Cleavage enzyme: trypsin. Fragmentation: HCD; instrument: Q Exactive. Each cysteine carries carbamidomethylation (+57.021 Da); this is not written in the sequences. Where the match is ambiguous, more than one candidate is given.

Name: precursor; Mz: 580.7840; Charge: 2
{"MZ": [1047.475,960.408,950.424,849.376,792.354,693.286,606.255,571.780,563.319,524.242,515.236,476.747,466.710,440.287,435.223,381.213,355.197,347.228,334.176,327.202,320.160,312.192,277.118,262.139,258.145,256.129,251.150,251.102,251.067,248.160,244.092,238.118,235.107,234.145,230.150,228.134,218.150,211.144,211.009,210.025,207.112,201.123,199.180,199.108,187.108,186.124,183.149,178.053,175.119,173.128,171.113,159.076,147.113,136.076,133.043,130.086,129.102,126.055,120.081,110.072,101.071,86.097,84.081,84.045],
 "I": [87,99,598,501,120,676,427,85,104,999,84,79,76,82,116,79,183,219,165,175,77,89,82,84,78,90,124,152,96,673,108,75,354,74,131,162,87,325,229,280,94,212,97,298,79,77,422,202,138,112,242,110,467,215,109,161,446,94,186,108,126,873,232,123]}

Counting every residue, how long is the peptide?
It has 11 residues.

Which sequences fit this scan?
LPTGVSPSCDK (0.99)

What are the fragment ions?
imm. K-NH3 (84.081); imm. L/I (86.097); y1-H2O (129.102); y1-NH3 (130.086); imm. C(cam) (133.043); y1 (147.113); internal-TG (159.076); internal-PT-CO (171.113); a2 (183.149); internal-VS (187.108); internal-PT (199.108); b2 (211.144); internal-PTG-H2O (238.118); internal-PTG (256.129); internal-TGV (258.145); y2 (262.139); b3 (312.192); internal-PTGV (355.197); y9-H2O^2+ (466.710); y10-H2O^2+ (515.236); y10^2+ (524.242); prec-H2O^2+ (571.780); y5 (606.255); y6 (693.286); y7 (792.354); y8 (849.376); y9 (950.424); y10 (1047.475)

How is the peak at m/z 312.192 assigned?
m/z 312.192 is due to b3, that is, the first 3 residues (LPT), charge 1+.